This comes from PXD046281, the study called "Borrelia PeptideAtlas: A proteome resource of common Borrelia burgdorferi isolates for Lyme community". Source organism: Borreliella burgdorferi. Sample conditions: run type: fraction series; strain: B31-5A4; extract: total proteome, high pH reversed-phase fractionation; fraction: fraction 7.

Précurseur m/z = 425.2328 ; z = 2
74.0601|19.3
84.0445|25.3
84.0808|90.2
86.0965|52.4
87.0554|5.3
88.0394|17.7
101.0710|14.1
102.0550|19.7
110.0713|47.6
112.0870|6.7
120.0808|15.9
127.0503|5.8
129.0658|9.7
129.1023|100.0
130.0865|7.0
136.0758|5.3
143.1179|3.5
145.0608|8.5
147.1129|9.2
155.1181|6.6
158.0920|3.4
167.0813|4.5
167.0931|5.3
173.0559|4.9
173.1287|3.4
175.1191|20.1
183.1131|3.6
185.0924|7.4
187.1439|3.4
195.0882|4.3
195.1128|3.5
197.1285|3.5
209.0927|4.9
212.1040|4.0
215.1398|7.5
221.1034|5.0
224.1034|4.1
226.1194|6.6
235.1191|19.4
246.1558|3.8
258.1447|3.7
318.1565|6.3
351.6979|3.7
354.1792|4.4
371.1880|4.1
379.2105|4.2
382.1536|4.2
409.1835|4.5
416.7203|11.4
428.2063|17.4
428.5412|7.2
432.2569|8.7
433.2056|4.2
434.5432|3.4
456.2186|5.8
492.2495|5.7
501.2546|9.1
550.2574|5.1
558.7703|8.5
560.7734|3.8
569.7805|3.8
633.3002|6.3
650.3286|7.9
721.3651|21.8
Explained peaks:
| m/z | ion |
|---|---|
| 84.08 | K-17 immonium |
| 86.10 | L/I immonium |
| 721.37 | y6 |
| 175.12 | y1 |
| 74.06 | T immonium |
| 416.72 | precursor-17^2 |
| 650.33 | y5 |
| 112.09 | R-17 immonium |
| 633.30 | y5-17 |
| 87.06 | N immonium |
| 183.11 | b2-17 |
| 158.09 | y1-17 |
Assignment: KALNTM[Oxidation]R
Estimated probability: 0.99
PTMs: oxidation on M6
Calculated monoisotopic mass: 848.4538 Da
Neutral mass: 848.451 Da
Order taken from the database: L3-M6